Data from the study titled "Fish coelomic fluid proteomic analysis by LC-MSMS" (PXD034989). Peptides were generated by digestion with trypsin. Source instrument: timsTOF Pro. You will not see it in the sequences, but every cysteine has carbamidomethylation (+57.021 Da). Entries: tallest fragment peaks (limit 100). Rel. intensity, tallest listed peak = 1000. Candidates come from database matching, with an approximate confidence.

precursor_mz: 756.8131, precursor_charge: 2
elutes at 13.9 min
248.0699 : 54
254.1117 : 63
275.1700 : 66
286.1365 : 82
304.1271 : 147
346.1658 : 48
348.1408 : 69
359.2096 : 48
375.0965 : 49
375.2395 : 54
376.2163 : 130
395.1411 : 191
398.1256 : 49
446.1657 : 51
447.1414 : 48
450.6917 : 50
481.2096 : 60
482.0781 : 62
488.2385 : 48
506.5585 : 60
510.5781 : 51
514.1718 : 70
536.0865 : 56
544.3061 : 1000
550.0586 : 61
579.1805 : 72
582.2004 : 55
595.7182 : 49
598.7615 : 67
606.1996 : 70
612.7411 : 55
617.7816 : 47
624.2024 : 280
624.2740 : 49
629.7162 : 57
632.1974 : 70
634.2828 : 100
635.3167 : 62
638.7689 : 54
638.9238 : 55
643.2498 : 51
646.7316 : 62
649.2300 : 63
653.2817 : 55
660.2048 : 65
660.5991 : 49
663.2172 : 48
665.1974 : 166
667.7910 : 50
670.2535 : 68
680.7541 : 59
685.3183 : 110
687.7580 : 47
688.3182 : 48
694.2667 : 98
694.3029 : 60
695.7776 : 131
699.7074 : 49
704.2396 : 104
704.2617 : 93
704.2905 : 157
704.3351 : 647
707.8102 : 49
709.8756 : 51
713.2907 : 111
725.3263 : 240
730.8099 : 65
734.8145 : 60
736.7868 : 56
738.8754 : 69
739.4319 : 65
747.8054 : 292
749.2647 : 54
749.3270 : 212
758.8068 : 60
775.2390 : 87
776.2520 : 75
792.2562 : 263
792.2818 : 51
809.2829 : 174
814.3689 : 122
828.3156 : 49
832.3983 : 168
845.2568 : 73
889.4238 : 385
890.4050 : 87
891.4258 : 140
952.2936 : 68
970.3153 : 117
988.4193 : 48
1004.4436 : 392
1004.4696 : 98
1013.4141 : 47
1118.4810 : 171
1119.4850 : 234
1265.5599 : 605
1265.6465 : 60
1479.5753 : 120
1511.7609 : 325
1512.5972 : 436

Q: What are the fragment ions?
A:
ion	m/z
b2+	248.0699
y2+	275.1700
y3+	376.2163
b3+	395.1411
y5+	544.3061
b5-H2O+	606.1996
b5+	624.2024
y11-H2O++	624.2740
b6-H2O+	663.2172
y12-H2O++	704.2905
y6+	704.3351
y12++	713.2907
p-H2O++	747.8054
b7-NH3+	792.2562
b7+	809.2829
y7-H2O+	814.3689
y7+	832.3983
y8+	889.4238
b8-NH3+	952.2936
y9+	1004.4436
y10+	1118.4810
y10+ iso1	1119.4850
y11+	1265.5599

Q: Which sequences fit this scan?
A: {"SCFNDGQCPATQK": "99%"}

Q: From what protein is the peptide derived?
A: Fibroin heavy chain-like (LOC113047486, A0A6P6JXK7, Carassius auratus), residues 49 to 61 (other genes whose proteins hold it: 7).

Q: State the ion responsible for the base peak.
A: At m/z 544.3061 the ion is y5+, which denotes the last 5 residues (PATQK), charge 1+.

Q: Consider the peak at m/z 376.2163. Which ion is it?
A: The m/z 376.2163 peak is y3+, meaning the last 3 residues (TQK), charge 1+.

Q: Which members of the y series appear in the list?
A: y2, y3, y5, y6, y7, y8, y9, y10, y11 and y12.